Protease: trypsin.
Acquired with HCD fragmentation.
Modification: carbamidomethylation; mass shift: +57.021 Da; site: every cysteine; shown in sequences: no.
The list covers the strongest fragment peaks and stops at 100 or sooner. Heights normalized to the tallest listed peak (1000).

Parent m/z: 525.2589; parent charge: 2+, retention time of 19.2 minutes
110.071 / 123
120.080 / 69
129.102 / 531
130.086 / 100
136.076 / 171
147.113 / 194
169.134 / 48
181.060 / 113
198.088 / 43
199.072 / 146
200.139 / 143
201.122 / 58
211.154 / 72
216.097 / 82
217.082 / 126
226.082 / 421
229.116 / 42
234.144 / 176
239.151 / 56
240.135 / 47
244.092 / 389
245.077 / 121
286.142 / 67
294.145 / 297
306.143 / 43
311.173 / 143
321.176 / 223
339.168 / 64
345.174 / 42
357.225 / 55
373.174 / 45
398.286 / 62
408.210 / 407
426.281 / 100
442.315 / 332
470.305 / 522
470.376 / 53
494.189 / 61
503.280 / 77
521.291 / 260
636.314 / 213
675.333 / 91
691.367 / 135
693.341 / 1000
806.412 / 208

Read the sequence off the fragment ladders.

Since the precursor at m/z 525.2589 has charge 2+, its neutral mass is 1048.503 Da.

The y ions, taken from the C-terminus, build up from water plus a proton (19.018):
y1 147.113: +128.095 = K
y2 234.144: +87.031 = S
y3 321.176: +87.032 = S
y4 408.210: +87.034 = S
y5 521.291: +113.081 = L/I
y6 636.314: +115.023 = D
y7 693.341: +57.027 = G
y8 806.412: +113.071 = L/I
Last y ion to whole peptide (MH+): 243.10 = a gap that could be D + Q, or E + N, or G + W

Sequence with mass gaps: [243.10]LGDLSSSK. Read L as L or I.

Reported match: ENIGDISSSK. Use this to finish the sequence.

243.10 Da is EN, whose residues add up to 243.086.
Calculated mass 1048.504 Da; observed 1048.503 Da.

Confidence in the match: confident
Assignments:
  129.102 y1-18
  130.086 y1-17
  147.113 y1
  201.122 internal IS
  216.097 a2
  226.082 b2-18
  229.116 internal DI
  234.144 y2
  244.092 b2
  286.142 internal IGD
  321.176 y3
  339.168 b3-18
  373.174 internal GDIS
  408.210 y4
  503.280 y5-18
  521.291 y5
  636.314 y6
  675.333 y7-18
  693.341 y7
  806.412 y8